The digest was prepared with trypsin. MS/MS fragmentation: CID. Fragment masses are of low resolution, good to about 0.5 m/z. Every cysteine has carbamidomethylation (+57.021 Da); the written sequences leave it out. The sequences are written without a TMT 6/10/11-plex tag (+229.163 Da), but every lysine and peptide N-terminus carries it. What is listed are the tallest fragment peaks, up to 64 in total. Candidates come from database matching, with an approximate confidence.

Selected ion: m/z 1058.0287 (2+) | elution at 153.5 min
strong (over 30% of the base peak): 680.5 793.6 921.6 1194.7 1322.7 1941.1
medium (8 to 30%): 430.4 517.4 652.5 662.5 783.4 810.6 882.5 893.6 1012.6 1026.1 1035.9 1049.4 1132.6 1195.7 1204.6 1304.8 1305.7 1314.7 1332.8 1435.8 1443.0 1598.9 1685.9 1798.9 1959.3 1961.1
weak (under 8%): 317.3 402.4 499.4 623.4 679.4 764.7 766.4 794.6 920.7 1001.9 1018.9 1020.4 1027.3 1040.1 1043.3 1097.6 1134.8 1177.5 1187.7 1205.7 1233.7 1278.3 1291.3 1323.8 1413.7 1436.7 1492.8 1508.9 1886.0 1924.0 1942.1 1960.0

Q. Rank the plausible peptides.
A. SISYIQPNTVCFWDR
P(correct): 0.99

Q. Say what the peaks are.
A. 623.4 is y4+, 783.4 is y5+, 882.5 is y6+, 1097.6 is y8+, 1194.7 is y9+, 1322.7 is y10+, 1435.8 is y11+, 1598.9 is y12+, 1685.9 is y13+, 1798.9 is y14+, 317.3 is b1+, 430.4 is b2+, 517.4 is b3+, 680.5 is b4+, 793.6 is b5+, 921.6 is b6+, 1132.6 is b8+, 1233.7 is b9+, 1332.8 is b10+, 1492.8 is b11+, 1941.1 is b14+, 766.4 is y5-NH3+, 1177.5 is y9-NH3+, 1305.7 is y10-NH3+, 499.4 is b3-H2O+, 662.5 is b4-H2O+, 1314.7 is b10-H2O+, 1924.0 is b14-NH3+, 402.4 is a2+, 652.5 is a4+, 893.6 is a6+, 1304.8 is y10-H2O+ or a10+, 1049.4 is precursor-H2O++, 794.6 is b5+ M+1, 1195.7 is y9+ M+1, 1323.8 is y10+ M+1, 1436.7 is y11+ M+1, 1942.1 is b14+ M+1

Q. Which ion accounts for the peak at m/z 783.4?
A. The ion observed at m/z 783.4 is y5+. It represents the last 5 residues (CFWDR), charge 1+.